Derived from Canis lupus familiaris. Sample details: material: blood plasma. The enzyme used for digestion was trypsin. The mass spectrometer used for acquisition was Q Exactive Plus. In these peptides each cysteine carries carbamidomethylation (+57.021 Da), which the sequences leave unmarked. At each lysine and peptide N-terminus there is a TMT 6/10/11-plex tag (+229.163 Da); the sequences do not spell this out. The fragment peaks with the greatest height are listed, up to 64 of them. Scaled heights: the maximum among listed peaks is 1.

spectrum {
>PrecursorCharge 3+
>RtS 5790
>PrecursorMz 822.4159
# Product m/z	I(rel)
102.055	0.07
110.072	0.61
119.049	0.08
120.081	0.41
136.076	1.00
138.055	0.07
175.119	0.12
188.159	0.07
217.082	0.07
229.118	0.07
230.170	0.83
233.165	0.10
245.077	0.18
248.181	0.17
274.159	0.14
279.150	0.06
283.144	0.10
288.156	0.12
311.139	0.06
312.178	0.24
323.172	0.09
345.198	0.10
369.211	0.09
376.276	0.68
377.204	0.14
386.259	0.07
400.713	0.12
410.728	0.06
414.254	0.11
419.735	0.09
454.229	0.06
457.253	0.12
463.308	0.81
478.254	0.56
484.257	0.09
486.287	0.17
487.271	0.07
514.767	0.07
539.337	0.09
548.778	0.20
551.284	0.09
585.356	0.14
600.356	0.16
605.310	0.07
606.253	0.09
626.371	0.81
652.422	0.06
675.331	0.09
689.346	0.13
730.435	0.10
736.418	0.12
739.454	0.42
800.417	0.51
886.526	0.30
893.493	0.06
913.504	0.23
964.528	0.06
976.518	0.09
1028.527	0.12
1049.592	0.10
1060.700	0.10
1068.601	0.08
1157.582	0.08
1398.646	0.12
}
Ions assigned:
  376.276 y1
  463.308 y2
  626.371 y3
  739.454 y4
  886.526 y5
  1049.592 y6
  377.204 b1
  478.254 b2
  800.417 b5
  913.504 b6
  1028.527 b7
  1157.582 b8
  414.254 b2-CH4SO
  736.418 b5-CH4SO
  964.528 b7-CH4SO
  1398.646 b11-H2O
  217.082 int(DE-CO)
  229.118 int(LD)
  245.077 int(DE)
  283.144 int(YF-CO)
  311.139 int(YF)
  323.172 int(PPQ)
  454.229 int(PQLD)
  551.284 int(PPQLD)
  102.055 immonium E
  120.081 immonium F
  136.076 immonium Y
  230.170 intact tag
Candidate sequences:
#1 M(ox)TPPQLDEDGSYFLYSK	99%
Chemical formula: C106[13C]8H171N21[15N]2O35S; Monoisotopic mass: 2464.2238 Da; Error: +0.8 ppm; Bonds covered: 12 of 16; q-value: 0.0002; Order taken from the database: P3-Q5, D9-S11